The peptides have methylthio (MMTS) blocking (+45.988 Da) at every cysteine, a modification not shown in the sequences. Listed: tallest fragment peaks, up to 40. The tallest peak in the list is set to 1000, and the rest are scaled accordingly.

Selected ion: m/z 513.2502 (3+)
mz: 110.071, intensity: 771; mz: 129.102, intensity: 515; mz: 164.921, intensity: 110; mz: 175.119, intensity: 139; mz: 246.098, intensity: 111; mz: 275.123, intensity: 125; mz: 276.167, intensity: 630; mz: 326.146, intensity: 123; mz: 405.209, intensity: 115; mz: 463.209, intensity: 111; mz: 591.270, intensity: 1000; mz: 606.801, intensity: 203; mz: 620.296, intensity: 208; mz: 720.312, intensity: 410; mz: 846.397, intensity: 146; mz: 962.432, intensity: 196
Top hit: TSHHLNKEGEETR (firm, 99%)
PTMs: none | Formula: C62H100N22O24 | Theoretical neutral mass: 1536.7281 Da | Error: +0.4 ppm | Cleavages seen: 7 of 12 | From protein: GTPase-activating protein GYP5 (GYP5, Q12344) | Order taken from the database: T1-H3, L5-K7, G9-E10
Fragment matches:
591.270: y5
110.071: imm H
276.167: y2
720.312: y6
606.801: y10²⁺
175.119: y1
275.123: internal HH
326.146: b3
405.209: y3
463.209: b4

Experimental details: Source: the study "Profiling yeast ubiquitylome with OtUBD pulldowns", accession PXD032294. The biological source of the sample is Saccharomyces cerevisiae. Recorded for this sample: material: whole cell lysate, affinity pulldown eluate; medium: YPD; time: mid-exponential phase. The protease here was trypsin. Which instrument? Q Exactive.